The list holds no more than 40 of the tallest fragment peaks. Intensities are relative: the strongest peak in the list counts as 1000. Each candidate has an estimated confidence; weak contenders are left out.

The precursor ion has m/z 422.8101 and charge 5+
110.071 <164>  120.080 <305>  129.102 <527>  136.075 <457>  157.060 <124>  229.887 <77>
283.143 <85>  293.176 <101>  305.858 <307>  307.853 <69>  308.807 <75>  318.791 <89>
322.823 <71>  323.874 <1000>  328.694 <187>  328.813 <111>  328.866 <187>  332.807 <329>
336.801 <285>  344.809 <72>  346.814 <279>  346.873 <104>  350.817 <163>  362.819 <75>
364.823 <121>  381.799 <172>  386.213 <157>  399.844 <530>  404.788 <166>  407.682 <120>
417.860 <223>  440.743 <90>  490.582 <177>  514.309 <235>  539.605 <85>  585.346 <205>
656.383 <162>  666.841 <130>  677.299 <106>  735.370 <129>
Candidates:
* SDKYFHARGNYDAAKRGPG | highly likely
Calculated mass: 2109.0140 Da | Bonds covered: 7 of 18 | Precursor neutral mass: 2109.014 Da | Stretches of unproven order: S1-Y4, A7-D12, R16-G19
Fragment annotation:
ion	m/z
Imm-H	110.071
Imm-F	120.080
Imm-Y	136.075
y6^2	293.176
y7^2	328.694
y4	386.213
y14^3	490.582
y5	514.309
y15^3	539.605
y6	585.346
y7	656.383
y13^2	666.841
y14^2	735.370

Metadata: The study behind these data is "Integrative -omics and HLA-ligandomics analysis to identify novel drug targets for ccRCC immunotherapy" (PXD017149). The sample originates from Homo sapiens. Conditions of this sample: material: tumor tissue; clinical group: clear cell renal cell carcinoma; extract: HLA class II peptides (Tü39 and L243 immunoprecipitation). Peptides analyzed as is, no protease digest. Spectra from LTQ Orbitrap, fragmentation method HCD.